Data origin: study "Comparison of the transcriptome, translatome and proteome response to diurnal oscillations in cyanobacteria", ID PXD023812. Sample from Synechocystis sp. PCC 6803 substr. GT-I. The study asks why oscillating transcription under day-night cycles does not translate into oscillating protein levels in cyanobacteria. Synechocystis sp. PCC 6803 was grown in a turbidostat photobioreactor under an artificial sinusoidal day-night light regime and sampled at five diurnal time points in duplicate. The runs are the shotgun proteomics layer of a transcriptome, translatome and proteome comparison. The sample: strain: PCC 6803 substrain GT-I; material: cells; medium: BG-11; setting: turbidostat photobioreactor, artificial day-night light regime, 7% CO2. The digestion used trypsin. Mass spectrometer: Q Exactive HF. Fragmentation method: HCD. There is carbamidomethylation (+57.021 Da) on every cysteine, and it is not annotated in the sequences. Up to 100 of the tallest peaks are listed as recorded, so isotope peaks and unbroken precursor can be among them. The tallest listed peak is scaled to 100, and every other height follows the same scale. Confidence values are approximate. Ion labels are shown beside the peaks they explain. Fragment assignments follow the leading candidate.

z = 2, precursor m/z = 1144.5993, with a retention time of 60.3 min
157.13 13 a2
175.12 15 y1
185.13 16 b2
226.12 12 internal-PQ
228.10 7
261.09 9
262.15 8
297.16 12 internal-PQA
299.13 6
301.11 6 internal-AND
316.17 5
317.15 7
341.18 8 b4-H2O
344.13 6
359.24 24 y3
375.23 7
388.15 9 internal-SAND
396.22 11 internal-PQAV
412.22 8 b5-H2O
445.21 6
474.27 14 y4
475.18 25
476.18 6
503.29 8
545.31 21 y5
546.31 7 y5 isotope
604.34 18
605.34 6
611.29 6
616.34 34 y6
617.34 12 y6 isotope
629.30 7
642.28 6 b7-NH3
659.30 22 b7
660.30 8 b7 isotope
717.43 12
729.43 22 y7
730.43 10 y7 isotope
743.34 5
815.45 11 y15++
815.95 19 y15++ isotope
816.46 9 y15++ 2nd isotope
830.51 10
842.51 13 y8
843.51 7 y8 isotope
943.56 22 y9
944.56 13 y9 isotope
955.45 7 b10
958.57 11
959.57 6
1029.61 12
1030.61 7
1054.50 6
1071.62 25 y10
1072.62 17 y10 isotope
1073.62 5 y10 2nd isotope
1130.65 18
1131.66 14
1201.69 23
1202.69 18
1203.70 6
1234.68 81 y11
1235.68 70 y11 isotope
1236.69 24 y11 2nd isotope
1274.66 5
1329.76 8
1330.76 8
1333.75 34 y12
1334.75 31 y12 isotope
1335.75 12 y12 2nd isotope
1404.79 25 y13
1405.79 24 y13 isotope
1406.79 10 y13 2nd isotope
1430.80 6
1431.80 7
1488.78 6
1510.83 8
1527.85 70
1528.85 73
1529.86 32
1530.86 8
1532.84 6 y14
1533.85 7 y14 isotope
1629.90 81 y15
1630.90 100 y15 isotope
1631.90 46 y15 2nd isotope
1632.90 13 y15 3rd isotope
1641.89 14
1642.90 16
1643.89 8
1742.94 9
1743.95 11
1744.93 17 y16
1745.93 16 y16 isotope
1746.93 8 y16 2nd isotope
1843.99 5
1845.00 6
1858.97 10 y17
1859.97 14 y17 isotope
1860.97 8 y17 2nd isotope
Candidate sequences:
1. AISSANDPQAVYQTLLAADALR - high
Modified residues: none
Calculated monoisotopic mass: 2287.1808 Da
Intensity explained: 65%
Cleavages seen: 17 of 21
Protein match: Sll0529 protein (sll0529, Q55517)
Position in protein: 39-60
Species: Synechocystis sp.
Precursor neutral mass: 2287.184 Da
Stretches of unproven order: A1-I2, S3-A5, A20-L21